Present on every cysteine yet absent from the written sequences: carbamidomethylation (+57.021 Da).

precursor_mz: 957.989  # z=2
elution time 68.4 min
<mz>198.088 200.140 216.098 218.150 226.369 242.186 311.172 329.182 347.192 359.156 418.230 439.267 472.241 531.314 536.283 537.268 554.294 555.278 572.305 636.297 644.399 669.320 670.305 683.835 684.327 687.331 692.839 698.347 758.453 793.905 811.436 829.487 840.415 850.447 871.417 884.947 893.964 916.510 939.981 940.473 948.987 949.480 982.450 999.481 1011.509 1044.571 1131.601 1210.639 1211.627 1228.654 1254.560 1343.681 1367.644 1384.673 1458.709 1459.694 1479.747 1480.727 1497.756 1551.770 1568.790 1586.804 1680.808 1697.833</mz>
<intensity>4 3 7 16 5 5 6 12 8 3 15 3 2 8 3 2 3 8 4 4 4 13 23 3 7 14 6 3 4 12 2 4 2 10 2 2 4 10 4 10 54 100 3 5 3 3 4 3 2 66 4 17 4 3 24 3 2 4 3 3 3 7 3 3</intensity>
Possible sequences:
1) QSLKDDPSQSANLLAEAK (confidence 99%)
Modified residues: none | Elemental formula: C80H135N23O31 | Cleavages seen: 15 of 17 | Measured neutral mass: 1913.963 Da | Specificity: one end was not made by the enzyme | Residues the ladder does not order: S10-N12
Assigned peaks:
198.09 → b2-H2O
200.14 → y2-H2O
216.10 → b2
218.15 → y2
242.19 → LK internal
311.17 → b3-H2O
329.18 → b3
347.19 → y3
359.16 → KDD internal
418.23 → y4
439.27 → b4-H2O
472.24 → LKDD internal
531.31 → y5
554.29 → b5-H2O
555.28 → b5-NH3
572.31 → b5
636.30 → b12++
644.40 → y6
669.32 → b6-H2O
670.31 → b6-NH3
683.84 → b13-H2O++
684.33 → b13-NH3++
687.33 → b6
692.84 → b13++
793.91 → y15++
840.42 → b16-H2O++
850.45 → y16++
871.42 → b8
884.95 → b17++
893.96 → y17++
916.51 → y9
948.99 → parent-H2O++
949.48 → parent-NH3++
982.45 → b9-NH3
999.48 → b9
1044.57 → y10
1131.60 → y11
1210.64 → y12-H2O
1211.63 → y12-NH3
1228.65 → y12
1254.56 → b12-NH3
1343.68 → y13
1367.64 → b13-NH3
1384.67 → b13
1458.71 → y14
1479.75 → b14-H2O
1480.73 → b14-NH3
1497.76 → b14
1551.77 → b15-NH3
1568.79 → b15
1586.80 → y15
1680.81 → b16-NH3
1697.83 → b16

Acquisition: Organism: Homo sapiens. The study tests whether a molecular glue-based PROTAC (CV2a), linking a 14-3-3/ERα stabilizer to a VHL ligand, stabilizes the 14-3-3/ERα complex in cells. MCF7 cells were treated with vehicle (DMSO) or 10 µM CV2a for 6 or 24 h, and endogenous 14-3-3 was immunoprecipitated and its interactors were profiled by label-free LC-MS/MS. The sample: strain: MCF7; material: cells; extract: pan-14-3-3 immunoprecipitation. The protease used was trypsin. Fragment spectra were generated by HCD and measured on Orbitrap Exploris 480.